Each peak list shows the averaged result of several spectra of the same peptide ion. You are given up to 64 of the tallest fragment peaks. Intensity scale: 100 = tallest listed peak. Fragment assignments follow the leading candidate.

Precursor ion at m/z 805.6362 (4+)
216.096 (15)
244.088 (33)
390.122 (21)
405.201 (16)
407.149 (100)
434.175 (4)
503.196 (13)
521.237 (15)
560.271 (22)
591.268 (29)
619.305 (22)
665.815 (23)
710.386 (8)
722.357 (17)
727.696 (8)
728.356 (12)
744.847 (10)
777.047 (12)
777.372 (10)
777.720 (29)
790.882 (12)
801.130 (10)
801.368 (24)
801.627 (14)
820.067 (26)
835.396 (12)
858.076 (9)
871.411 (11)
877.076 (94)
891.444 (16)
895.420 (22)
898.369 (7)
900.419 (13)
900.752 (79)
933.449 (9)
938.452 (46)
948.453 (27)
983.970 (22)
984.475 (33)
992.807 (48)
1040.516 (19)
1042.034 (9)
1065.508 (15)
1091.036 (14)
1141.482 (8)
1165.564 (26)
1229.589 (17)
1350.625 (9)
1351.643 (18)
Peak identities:
m/z 405.201: y3 +TER
m/z 619.305: y5 +VN(deam)
m/z 895.420: y7 +YI
m/z 560.271: y9(2+) +SH
m/z 665.815: y11(2+) +PN
m/z 722.357: y12(2+) +L
m/z 790.882: y13(2+) +H
m/z 948.453: y16(2+) +DLS
m/z 983.970: y17(2+) +A
m/z 1040.516: y18(2+) +L
m/z 1091.036: y19(2+) +T
m/z 727.696: y19(3+)
m/z 858.076: y22(3+) +DEF
m/z 877.076: y23(3+) +G
m/z 938.452: y25(3+) +LA
m/z 992.807: y26(3+) +Y
m/z 744.847: y26(4+)
m/z 244.088: b2 +NE
m/z 407.149: b3 +Y
m/z 591.268: b5 +LA
m/z 1350.625: b24(2+)
m/z 900.752: b24(3+)
m/z 390.122: b3-NH3
m/z 503.196: b4-NH3
m/z 216.096: a2
m/z 801.130: p-H2O(4+)
m/z 801.368: p-NH3(4+)
m/z 801.627: p-NH3(4+) 13C
m/z 984.475: y17(2+) 13C
Match: NEYLAGDEFTLADLSHLPNSHYIVN(deam)TER - 0.99
Calculated monoisotopic mass: 3218.5156 Da
Matched intensity: 75%
Bonds covered: 16 of 27
Residues the ladder does not order: N1-E2, L4-A5, D7-F9, D13-S15, P18-N19, S20-H21, Y22-I23, T26-R28

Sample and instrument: Species sampled: Zea mays. Tandem mass spectra were obtained by CID.